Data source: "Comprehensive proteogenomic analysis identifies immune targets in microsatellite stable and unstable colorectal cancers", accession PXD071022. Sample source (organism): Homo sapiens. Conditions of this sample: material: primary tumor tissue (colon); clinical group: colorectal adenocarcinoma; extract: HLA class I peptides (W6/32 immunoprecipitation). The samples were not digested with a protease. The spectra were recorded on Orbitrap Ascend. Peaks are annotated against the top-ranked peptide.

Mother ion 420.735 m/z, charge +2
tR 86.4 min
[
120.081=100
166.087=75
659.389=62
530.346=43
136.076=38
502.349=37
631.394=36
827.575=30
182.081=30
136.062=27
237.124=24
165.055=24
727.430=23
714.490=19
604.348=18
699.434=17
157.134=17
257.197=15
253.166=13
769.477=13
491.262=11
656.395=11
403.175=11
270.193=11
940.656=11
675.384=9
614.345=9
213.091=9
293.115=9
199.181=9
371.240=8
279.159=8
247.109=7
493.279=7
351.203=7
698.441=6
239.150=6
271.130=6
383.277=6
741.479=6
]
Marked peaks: 120.081 [imm F], 166.087 [y1+], 237.124 [y2+], 604.348 [b6+], 491.262 [b5+], 675.384 [b7+], 239.150 [b3-H2O+]
ID: GKAFSIAF
Confidence: 0.85
Monoisotopic mass: 839.4541 Da; Cleavages seen: 3 of 7; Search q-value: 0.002